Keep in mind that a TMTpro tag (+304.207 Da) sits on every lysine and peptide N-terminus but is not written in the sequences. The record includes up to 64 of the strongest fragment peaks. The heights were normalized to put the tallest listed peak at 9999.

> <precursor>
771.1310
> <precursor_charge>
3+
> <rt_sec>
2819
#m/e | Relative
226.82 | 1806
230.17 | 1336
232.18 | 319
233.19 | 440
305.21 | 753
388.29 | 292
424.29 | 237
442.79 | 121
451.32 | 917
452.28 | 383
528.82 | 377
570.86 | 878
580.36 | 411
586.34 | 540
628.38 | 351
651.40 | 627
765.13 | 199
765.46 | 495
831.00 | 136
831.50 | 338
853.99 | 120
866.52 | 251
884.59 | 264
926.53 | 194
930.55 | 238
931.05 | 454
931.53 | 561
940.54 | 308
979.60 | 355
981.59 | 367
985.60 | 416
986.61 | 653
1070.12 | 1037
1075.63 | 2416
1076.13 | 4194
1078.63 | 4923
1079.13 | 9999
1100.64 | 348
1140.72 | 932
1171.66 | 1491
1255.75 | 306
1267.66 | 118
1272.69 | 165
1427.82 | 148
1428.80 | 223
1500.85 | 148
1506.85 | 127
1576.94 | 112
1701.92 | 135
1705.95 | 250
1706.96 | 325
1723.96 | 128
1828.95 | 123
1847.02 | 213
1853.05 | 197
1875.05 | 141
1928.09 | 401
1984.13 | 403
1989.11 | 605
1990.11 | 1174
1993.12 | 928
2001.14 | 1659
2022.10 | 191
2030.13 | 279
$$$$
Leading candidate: FKGDDGKAEK [confident, 99%]
PTMs: only the fixed ones
Precursor error: +1.0 ppm
Matched intensity: 21%
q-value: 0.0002
Neutral mass: 2310.371 Da
Fragment assignments:
305.21,whole tag
424.29,a1
442.79,b2(2+)
451.32,y1
452.28,b1
528.82,b4(2+)
570.86,y5(2+)
580.36,y2
586.34,b5(2+)
628.38,y6(2+)
651.40,y3
765.13,precursor-18(3+)
765.46,precursor-17(3+)
831.00,b7(2+)
866.52,b8(2+)
884.59,b2
930.55,y9(2+)
931.05,b9(2+)
1140.72,y5
1171.66,b5
1255.75,y6

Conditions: Enzyme: trypsin. The instrument in this experiment was Orbitrap Fusion Lumos.